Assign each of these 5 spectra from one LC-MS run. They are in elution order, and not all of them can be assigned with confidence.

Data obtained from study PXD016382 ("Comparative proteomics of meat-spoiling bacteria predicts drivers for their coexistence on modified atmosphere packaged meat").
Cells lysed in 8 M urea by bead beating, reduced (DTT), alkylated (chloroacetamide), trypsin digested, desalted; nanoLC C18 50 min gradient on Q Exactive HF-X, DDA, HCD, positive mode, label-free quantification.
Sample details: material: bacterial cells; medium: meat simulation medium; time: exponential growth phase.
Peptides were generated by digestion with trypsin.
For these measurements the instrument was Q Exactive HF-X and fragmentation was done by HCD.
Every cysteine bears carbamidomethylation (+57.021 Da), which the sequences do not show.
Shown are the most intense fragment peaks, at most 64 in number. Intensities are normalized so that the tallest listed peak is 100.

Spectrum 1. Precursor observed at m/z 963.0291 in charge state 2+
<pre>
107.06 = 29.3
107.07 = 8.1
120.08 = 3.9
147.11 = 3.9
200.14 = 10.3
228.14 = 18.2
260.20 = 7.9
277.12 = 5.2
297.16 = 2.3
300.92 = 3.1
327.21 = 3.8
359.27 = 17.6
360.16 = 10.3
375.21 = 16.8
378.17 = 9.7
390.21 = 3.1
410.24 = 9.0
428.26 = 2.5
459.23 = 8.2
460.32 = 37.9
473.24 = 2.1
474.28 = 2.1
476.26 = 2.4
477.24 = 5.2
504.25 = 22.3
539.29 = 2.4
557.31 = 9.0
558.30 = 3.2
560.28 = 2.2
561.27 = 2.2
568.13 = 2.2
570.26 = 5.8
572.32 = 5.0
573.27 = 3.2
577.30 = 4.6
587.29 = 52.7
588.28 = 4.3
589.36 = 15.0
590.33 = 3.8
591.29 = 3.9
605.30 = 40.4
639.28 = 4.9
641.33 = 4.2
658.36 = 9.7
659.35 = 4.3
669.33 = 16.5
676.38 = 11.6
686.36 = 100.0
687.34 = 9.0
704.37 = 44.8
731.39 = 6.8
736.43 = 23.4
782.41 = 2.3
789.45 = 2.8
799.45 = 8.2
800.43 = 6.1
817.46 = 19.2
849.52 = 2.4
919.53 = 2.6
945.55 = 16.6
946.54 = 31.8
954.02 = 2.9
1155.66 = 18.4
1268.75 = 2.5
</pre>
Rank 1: QVANNELPLTIGGGIGQSR selected as M+1
Confidence in the match: 55%
Alternatives: anything else (confidence 45%)
Marked peaks:
<pre>
107.06 = 29.3 ?
107.07 = 8.1 ?
120.08 = 3.9 ?
147.11 = 3.9 ?
200.14 = 10.3 a2
228.14 = 18.2 b2
260.20 = 7.9 ?
277.12 = 5.2 ?
297.16 = 2.3 ?
300.92 = 3.1 ?
327.21 = 3.8 ?
359.27 = 17.6 ?
360.16 = 10.3 ?
375.21 = 16.8 ?
378.17 = 9.7 ?
390.21 = 3.1 ?
410.24 = 9.0 ?
428.26 = 2.5 ?
459.23 = 8.2 ?
460.32 = 37.9 ?
473.24 = 2.1 ?
474.28 = 2.1 ?
476.26 = 2.4 ?
477.24 = 5.2 ?
504.25 = 22.3 ?
539.29 = 2.4 ?
557.31 = 9.0 ?
558.30 = 3.2 ?
560.28 = 2.2 ?
561.27 = 2.2 ?
568.13 = 2.2 ?
570.26 = 5.8 ?
572.32 = 5.0 ?
573.27 = 3.2 ?
577.30 = 4.6 ?
587.29 = 52.7 ?
588.28 = 4.3 ?
589.36 = 15.0 ?
590.33 = 3.8 ?
591.29 = 3.9 ?
605.30 = 40.4 ?
639.28 = 4.9 b6-NH3
641.33 = 4.2 ?
658.36 = 9.7 ?
659.35 = 4.3 ?
669.33 = 16.5 ?
676.38 = 11.6 ?
686.36 = 100.0 ?
687.34 = 9.0 ?
704.37 = 44.8 ?
731.39 = 6.8 y8
736.43 = 23.4 ?
782.41 = 2.3 ?
789.45 = 2.8 ?
799.45 = 8.2 ?
800.43 = 6.1 ?
817.46 = 19.2 ?
849.52 = 2.4 ?
919.53 = 2.6 ?
945.55 = 16.6 ?
946.54 = 31.8 ?
954.02 = 2.9 ?
1155.66 = 18.4 y12
1268.75 = 2.5 y13
</pre>

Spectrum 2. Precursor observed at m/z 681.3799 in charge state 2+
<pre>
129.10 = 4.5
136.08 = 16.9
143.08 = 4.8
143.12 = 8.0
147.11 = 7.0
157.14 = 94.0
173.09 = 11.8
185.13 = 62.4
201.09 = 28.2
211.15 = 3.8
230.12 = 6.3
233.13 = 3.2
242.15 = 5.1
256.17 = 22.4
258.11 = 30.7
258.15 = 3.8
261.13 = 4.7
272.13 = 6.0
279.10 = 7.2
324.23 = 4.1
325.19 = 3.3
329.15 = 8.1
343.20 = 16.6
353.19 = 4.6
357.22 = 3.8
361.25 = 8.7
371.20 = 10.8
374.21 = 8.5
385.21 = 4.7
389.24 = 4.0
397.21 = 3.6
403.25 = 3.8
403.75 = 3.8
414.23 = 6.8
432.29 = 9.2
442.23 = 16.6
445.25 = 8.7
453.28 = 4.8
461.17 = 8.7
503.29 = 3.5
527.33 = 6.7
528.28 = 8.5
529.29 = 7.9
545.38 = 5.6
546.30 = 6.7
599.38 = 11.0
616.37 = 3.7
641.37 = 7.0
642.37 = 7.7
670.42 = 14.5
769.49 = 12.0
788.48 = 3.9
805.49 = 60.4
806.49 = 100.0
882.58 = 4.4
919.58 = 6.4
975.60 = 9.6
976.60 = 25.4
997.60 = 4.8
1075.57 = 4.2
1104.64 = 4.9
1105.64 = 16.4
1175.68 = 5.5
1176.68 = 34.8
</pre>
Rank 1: EAYDLVAPILEK selected as M+1
Confidence in the match: 90%
Marked peaks:
<pre>
129.10 = 4.5 y1-H2O
136.08 = 16.9 immonium Y
143.08 = 4.8 ?
143.12 = 8.0 ?
147.11 = 7.0 y1
157.14 = 94.0 ?
173.09 = 11.8 a2
185.13 = 62.4 ?
201.09 = 28.2 b2
211.15 = 3.8 ?
230.12 = 6.3 ?
233.13 = 3.2 ?
242.15 = 5.1 ?
256.17 = 22.4 ?
258.11 = 30.7 ?
258.15 = 3.8 y2-H2O
261.13 = 4.7 ?
272.13 = 6.0 ?
279.10 = 7.2 ?
324.23 = 4.1 ?
325.19 = 3.3 ?
329.15 = 8.1 ?
343.20 = 16.6 ?
353.19 = 4.6 ?
357.22 = 3.8 ?
361.25 = 8.7 ?
371.20 = 10.8 ?
374.21 = 8.5 ?
385.21 = 4.7 ?
389.24 = 4.0 y3
397.21 = 3.6 ?
403.25 = 3.8 ?
403.75 = 3.8 ?
414.23 = 6.8 ?
432.29 = 9.2 ?
442.23 = 16.6 ?
445.25 = 8.7 ?
453.28 = 4.8 ?
461.17 = 8.7 b4-H2O
503.29 = 3.5 ?
527.33 = 6.7 ?
528.28 = 8.5 ?
529.29 = 7.9 ?
545.38 = 5.6 ?
546.30 = 6.7 ?
599.38 = 11.0 y5
616.37 = 3.7 ?
641.37 = 7.0 ?
642.37 = 7.7 ?
670.42 = 14.5 y6
769.49 = 12.0 y7
788.48 = 3.9 ?
805.49 = 60.4 ?
806.49 = 100.0 ?
882.58 = 4.4 y8
919.58 = 6.4 ?
975.60 = 9.6 ?
976.60 = 25.4 ?
997.60 = 4.8 y9
1075.57 = 4.2 ?
1104.64 = 4.9 ?
1105.64 = 16.4 ?
1175.68 = 5.5 ?
1176.68 = 34.8 ?
</pre>

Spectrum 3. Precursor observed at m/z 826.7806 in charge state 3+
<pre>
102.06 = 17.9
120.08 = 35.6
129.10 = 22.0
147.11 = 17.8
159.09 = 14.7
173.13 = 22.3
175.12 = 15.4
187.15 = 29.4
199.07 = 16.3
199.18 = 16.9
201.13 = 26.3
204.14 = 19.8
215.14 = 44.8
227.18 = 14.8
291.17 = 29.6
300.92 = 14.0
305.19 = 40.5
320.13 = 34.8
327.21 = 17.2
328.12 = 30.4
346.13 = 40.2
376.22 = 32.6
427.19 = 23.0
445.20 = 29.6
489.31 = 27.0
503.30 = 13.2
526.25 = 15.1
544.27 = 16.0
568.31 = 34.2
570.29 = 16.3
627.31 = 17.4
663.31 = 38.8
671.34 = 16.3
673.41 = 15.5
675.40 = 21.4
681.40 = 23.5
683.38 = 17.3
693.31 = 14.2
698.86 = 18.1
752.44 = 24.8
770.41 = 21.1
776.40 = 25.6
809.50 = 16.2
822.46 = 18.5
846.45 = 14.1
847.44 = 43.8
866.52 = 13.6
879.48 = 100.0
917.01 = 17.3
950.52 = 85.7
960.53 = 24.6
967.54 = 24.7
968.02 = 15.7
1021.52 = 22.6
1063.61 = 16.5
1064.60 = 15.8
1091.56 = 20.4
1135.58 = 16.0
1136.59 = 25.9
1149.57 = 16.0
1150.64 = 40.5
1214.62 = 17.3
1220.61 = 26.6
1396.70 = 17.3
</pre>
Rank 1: ESEVVTPTKNELSIAGFWLATGK selected as M+1
Confidence in the match: 99%
Marked peaks:
<pre>
102.06 = 17.9 a1
120.08 = 35.6 immonium F
129.10 = 22.0 y1-H2O
147.11 = 17.8 y1
159.09 = 14.7 immonium W
173.13 = 22.3 internal-VT-CO
175.12 = 15.4 ?
187.15 = 29.4 ?
199.07 = 16.3 b2-H2O
199.18 = 16.9 ?
201.13 = 26.3 internal-VT
204.14 = 19.8 y2
215.14 = 44.8 ?
227.18 = 14.8 ?
291.17 = 29.6 ?
300.92 = 14.0 ?
305.19 = 40.5 y3
320.13 = 34.8 ?
327.21 = 17.2 internal-PTK
328.12 = 30.4 b3-H2O
346.13 = 40.2 b3
376.22 = 32.6 y4
427.19 = 23.0 b4-H2O
445.20 = 29.6 b4
489.31 = 27.0 y5
503.30 = 13.2 ?
526.25 = 15.1 b5-H2O
544.27 = 16.0 b5
568.31 = 34.2 ?
570.29 = 16.3 internal-PTKNE
627.31 = 17.4 b6-H2O
663.31 = 38.8 ?
671.34 = 16.3 ?
673.41 = 15.5 ?
675.40 = 21.4 ?
681.40 = 23.5 ?
683.38 = 17.3 internal-PTKNEL
693.31 = 14.2 ?
698.86 = 18.1 b13-H2O 2+
752.44 = 24.8 ?
770.41 = 21.1 ?
776.40 = 25.6 ?
809.50 = 16.2 ?
822.46 = 18.5 y7
846.45 = 14.1 ?
847.44 = 43.8 ?
866.52 = 13.6 ?
879.48 = 100.0 y8
917.01 = 17.3 y17 2+
950.52 = 85.7 y9
960.53 = 24.6 ?
967.54 = 24.7 y18 2+
968.02 = 15.7 ?
1021.52 = 22.6 ?
1063.61 = 16.5 y10
1064.60 = 15.8 ?
1091.56 = 20.4 ?
1135.58 = 16.0 ?
1136.59 = 25.9 ?
1149.57 = 16.0 ?
1150.64 = 40.5 y11
1214.62 = 17.3 ?
1220.61 = 26.6 ?
1396.70 = 17.3 b13-H2O
</pre>

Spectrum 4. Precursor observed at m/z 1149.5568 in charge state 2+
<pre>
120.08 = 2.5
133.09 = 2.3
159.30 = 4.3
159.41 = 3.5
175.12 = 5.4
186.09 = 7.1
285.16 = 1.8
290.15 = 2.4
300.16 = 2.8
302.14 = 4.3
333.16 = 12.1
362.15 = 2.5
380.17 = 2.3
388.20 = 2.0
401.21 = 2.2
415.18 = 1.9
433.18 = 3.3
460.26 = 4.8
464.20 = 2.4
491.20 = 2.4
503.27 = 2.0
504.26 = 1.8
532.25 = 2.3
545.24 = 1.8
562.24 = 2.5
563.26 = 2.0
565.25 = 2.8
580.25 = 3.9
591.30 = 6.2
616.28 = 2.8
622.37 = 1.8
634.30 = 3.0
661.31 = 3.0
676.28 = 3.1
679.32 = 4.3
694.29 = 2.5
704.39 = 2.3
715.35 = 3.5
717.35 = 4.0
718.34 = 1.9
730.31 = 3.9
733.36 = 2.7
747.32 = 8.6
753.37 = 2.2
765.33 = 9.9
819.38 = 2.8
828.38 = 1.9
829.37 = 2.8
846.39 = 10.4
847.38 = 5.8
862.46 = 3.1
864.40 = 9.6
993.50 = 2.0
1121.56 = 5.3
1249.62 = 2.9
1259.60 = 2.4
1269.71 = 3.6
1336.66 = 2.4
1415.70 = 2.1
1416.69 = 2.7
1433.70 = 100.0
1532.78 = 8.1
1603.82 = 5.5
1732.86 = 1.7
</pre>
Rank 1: GQFMTEAVPSGAGAMSAIMGLDR selected as M+1
Confidence in the match: 99%
Marked peaks:
<pre>
120.08 = 2.5 immonium F
133.09 = 2.3 ?
159.30 = 4.3 ?
159.41 = 3.5 ?
175.12 = 5.4 y1
186.09 = 7.1 b2
285.16 = 1.8 ?
290.15 = 2.4 y2
300.16 = 2.8 internal-EAV
302.14 = 4.3 internal-TEA
333.16 = 12.1 b3
362.15 = 2.5 ?
380.17 = 2.3 internal-FMT
388.20 = 2.0 ?
401.21 = 2.2 internal-TEAV
415.18 = 1.9 ?
433.18 = 3.3 internal-MTEA
460.26 = 4.8 y4
464.20 = 2.4 b4
491.20 = 2.4 ?
503.27 = 2.0 ?
504.26 = 1.8 ?
532.25 = 2.3 ?
545.24 = 1.8 ?
562.24 = 2.5 ?
563.26 = 2.0 ?
565.25 = 2.8 b5
580.25 = 3.9 ?
591.30 = 6.2 y5
616.28 = 2.8 ?
622.37 = 1.8 ?
634.30 = 3.0 ?
661.31 = 3.0 ?
676.28 = 3.1 b6-H2O
679.32 = 4.3 ?
694.29 = 2.5 b6
704.39 = 2.3 y6
715.35 = 3.5 ?
717.35 = 4.0 y15 2+
718.34 = 1.9 ?
730.31 = 3.9 ?
733.36 = 2.7 ?
747.32 = 8.6 b7-H2O
753.37 = 2.2 ?
765.33 = 9.9 b7
819.38 = 2.8 ?
828.38 = 1.9 ?
829.37 = 2.8 ?
846.39 = 10.4 b8-H2O
847.38 = 5.8 b8-NH3
862.46 = 3.1 y8
864.40 = 9.6 b8
993.50 = 2.0 y9
1121.56 = 5.3 y11
1249.62 = 2.9 y13
1259.60 = 2.4 ?
1269.71 = 3.6 ?
1336.66 = 2.4 y14
1415.70 = 2.1 y15-H2O
1416.69 = 2.7 y15-NH3
1433.70 = 100.0 y15
1532.78 = 8.1 y16
1603.82 = 5.5 y17
1732.86 = 1.7 y18
</pre>

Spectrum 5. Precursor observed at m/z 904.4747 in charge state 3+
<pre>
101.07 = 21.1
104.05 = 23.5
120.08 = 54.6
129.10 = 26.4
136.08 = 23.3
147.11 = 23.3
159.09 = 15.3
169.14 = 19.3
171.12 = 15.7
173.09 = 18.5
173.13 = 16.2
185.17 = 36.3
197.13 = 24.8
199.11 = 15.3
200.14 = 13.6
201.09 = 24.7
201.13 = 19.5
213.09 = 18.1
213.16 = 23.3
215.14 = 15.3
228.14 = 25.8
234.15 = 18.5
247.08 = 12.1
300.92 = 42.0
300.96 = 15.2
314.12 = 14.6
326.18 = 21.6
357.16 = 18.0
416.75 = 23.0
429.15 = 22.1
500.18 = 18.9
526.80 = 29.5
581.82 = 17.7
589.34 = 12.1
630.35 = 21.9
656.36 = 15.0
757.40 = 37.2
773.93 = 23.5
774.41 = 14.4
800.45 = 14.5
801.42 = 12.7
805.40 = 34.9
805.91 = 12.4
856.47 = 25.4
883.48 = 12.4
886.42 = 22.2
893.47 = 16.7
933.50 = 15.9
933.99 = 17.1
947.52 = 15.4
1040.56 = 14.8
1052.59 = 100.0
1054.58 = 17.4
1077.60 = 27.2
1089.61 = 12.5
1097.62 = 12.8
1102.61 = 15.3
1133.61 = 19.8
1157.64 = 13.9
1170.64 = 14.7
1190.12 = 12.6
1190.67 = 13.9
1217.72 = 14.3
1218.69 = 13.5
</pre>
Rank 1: EAMDALDISLKEDVQPVVTFFQSK selected as M+1
Confidence in the match: 90%
Marked peaks:
<pre>
101.07 = 21.1 immonium Q
104.05 = 23.5 immonium M
120.08 = 54.6 immonium F
129.10 = 26.4 y1-H2O
136.08 = 23.3 ?
147.11 = 23.3 y1
159.09 = 15.3 ?
169.14 = 19.3 ?
171.12 = 15.7 ?
173.09 = 18.5 a2
173.13 = 16.2 ?
185.17 = 36.3 ?
197.13 = 24.8 ?
199.11 = 15.3 ?
200.14 = 13.6 ?
201.09 = 24.7 b2
201.13 = 19.5 ?
213.09 = 18.1 ?
213.16 = 23.3 ?
215.14 = 15.3 ?
228.14 = 25.8 ?
234.15 = 18.5 y2
247.08 = 12.1 ?
300.92 = 42.0 ?
300.96 = 15.2 ?
314.12 = 14.6 b3-H2O
326.18 = 21.6 ?
357.16 = 18.0 ?
416.75 = 23.0 ?
429.15 = 22.1 b4-H2O
500.18 = 18.9 b5-H2O
526.80 = 29.5 y9 2+
581.82 = 17.7 y10-H2O 2+
589.34 = 12.1 ?
630.35 = 21.9 ?
656.36 = 15.0 y5
757.40 = 37.2 y6
773.93 = 23.5 ?
774.41 = 14.4 ?
800.45 = 14.5 ?
801.42 = 12.7 ?
805.40 = 34.9 ?
805.91 = 12.4 ?
856.47 = 25.4 y7
883.48 = 12.4 ?
886.42 = 22.2 ?
893.47 = 16.7 ?
933.50 = 15.9 ?
933.99 = 17.1 ?
947.52 = 15.4 ?
1040.56 = 14.8 y18 2+
1052.59 = 100.0 y9
1054.58 = 17.4 ?
1077.60 = 27.2 ?
1089.61 = 12.5 ?
1097.62 = 12.8 ?
1102.61 = 15.3 ?
1133.61 = 19.8 ?
1157.64 = 13.9 ?
1170.64 = 14.7 ?
1190.12 = 12.6 ?
1190.67 = 13.9 ?
1217.72 = 14.3 ?
1218.69 = 13.5 ?
</pre>